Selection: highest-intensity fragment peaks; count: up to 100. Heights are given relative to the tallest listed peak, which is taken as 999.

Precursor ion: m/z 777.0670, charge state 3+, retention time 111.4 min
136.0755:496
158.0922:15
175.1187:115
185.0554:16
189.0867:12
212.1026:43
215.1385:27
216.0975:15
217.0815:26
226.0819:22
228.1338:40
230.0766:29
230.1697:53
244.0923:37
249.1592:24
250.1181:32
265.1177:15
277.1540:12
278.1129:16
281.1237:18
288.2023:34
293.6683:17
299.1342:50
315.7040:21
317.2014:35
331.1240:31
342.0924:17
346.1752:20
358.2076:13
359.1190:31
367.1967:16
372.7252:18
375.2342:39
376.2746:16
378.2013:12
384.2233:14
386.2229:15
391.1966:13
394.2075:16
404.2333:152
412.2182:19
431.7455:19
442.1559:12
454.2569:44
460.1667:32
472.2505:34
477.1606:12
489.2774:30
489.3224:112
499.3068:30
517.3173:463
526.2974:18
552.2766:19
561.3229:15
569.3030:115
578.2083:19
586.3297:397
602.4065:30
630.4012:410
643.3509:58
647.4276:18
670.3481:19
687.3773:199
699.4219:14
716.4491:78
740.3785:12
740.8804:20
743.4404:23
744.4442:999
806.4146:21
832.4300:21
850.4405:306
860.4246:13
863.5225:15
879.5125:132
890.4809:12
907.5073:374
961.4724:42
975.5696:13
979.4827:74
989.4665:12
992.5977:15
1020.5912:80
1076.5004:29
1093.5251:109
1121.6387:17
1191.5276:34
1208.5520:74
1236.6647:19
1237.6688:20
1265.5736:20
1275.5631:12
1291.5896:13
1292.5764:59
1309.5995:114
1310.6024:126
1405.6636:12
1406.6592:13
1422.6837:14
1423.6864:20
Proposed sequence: (+229.16)-SSILNYLTDNEYTPNSLR
Estimated confidence: 99%
Calculated mass: 2328.1800 Da; Error: -0.4 ppm; Matched intensity: 92%; Backbone bonds with an ion: 17 of 17; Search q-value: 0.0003; Observed mass: 2328.179 Da; Order not shown by the fragments: none
Assignments: 175.1187 is y1, 288.2023 is y2, 375.2342 is y3, 489.2774 is y4, 586.3297 is y5, 293.6683 is y5++, 687.3773 is y6, 850.4405 is y7, 979.4827 is y8, 1093.5251 is y9, 1208.5520 is y10, 1309.5995 is y11, 1422.6837 is y12, 317.2014 is b1, 404.2333 is b2, 517.3173 is b3, 630.4012 is b4, 744.4442 is b5, 907.5073 is b6, 1020.5912 is b7, 1121.6387 is b8, 1236.6647 is b9, 158.0922 is y1-NH3, 358.2076 is y3-NH3, 472.2505 is y4-NH3, 569.3030 is y5-NH3, 670.3481 is y6-NH3, 832.4300 is y7-H2O, 961.4724 is y8-H2O, 1076.5004 is y9-NH3, 1191.5276 is y10-NH3, 1291.5896 is y11-H2O, 1292.5764 is y11-NH3, 1405.6636 is y12-NH3, 386.2229 is b2-H2O, 499.3068 is b3-H2O, 890.4809 is b6-NH3, 489.3224 is a3, 602.4065 is a4, 716.4491 is a5, 879.5125 is a6, 992.5977 is a7, 189.0867 is internal TD-CO, 212.1026 is internal PN, 215.1385 is internal LT, 216.0975 is internal NE-CO, 217.0815 is internal TD, 226.0819 is internal NE-H2O, 228.1338 is internal LN, 230.0766 is internal DN, 244.0923 is internal NE, 249.1592 is internal YL-CO, 250.1181 is internal NY-CO, 265.1177 is internal YT, 277.1540 is internal YL, 278.1129 is internal NY, 281.1237 is internal PNS-H2O, 299.1342 is internal PNS, 331.1240 is internal TDN, 359.1190 is internal DNE, 378.2013 is internal YLT, 391.1966 is internal LNY, 412.2182 is internal PNSL, 460.1667 is internal TDNE, 136.0755 is imm. Y, 230.1697 is intact tag, 1237.6688 is b9 M+1, 1310.6024 is y11 M+1, 1406.6592 is y12-NH3 M+1, 1423.6864 is y12 M+1

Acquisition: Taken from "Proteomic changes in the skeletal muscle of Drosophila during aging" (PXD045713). The material is from Drosophila melanogaster. Sample details: run type: fraction series; strain: w1118; material: thorax (skeletal muscle), male; mixed conditions: age 1 week and 8 weeks; fraction: 3. Digested with trypsin. Precursors were fragmented using HCD; instrument: Orbitrap Fusion.